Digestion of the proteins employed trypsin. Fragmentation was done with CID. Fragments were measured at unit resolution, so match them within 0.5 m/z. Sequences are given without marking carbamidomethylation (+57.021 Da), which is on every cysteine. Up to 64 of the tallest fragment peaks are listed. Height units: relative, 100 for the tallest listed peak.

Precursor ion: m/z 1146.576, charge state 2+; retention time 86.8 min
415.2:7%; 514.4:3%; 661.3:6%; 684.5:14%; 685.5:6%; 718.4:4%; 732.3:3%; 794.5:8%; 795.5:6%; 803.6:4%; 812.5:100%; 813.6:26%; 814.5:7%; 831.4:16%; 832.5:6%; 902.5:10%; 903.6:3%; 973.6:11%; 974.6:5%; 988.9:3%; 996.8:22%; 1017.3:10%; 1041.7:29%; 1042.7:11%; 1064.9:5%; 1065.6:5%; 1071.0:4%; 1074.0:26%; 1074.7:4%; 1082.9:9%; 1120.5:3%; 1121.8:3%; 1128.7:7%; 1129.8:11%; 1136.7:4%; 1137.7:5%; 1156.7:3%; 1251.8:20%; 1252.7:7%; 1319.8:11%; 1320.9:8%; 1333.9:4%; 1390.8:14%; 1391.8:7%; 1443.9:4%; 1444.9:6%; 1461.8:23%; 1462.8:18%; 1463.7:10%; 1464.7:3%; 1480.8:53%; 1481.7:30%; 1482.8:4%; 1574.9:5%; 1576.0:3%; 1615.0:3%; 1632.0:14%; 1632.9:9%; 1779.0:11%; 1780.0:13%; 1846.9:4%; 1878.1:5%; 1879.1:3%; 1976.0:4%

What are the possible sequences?
YHNVFGIAAYDNDPLREGIK [0.99]

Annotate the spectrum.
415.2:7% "b3"; 514.4:3% "b4"; 661.3:6% "b5"; 684.5:14% "none"; 685.5:6% "none"; 718.4:4% "b6"; 732.3:3% "none"; 794.5:8% "y7-18"; 795.5:6% "none"; 803.6:4% "a7"; 812.5:100% "y7"; 813.6:26% "y7+i"; 814.5:7% "none"; 831.4:16% "b7"; 832.5:6% "b7+i"; 902.5:10% "b8"; 903.6:3% "b8+i"; 973.6:11% "b9"; 974.6:5% "b9+i"; 988.9:3% "none"; 996.8:22% "y18(2+)"; 1017.3:10% "b18(2+)"; 1041.7:29% "y9"; 1042.7:11% "y9+i"; 1064.9:5% "none"; 1065.6:5% "none"; 1071.0:4% "none"; 1074.0:26% "none"; 1074.7:4% "none"; 1082.9:9% "none"; 1120.5:3% "none"; 1121.8:3% "none"; 1128.7:7% "none"; 1129.8:11% "none"; 1136.7:4% "b10"; 1137.7:5% "parent-18(2+)"; 1156.7:3% "y10"; 1251.8:20% "b11"; 1252.7:7% "b11+i"; 1319.8:11% "y11"; 1320.9:8% "y11+i"; 1333.9:4% "none"; 1390.8:14% "y12"; 1391.8:7% "y12+i"; 1443.9:4% "y13-18"; 1444.9:6% "y13-17"; 1461.8:23% "y13"; 1462.8:18% "y13+i"; 1463.7:10% "none"; 1464.7:3% "none"; 1480.8:53% "b13"; 1481.7:30% "b13+i"; 1482.8:4% "none"; 1574.9:5% "y14"; 1576.0:3% "y14+i"; 1615.0:3% "y15-17"; 1632.0:14% "y15"; 1632.9:9% "y15+i"; 1779.0:11% "y16"; 1780.0:13% "y16+i"; 1846.9:4% "b16"; 1878.1:5% "y17"; 1879.1:3% "y17+i"; 1976.0:4% "b17"

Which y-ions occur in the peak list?
y7, y9, y10, y11, y12, y13, y14, y15, y16, y17 and y18.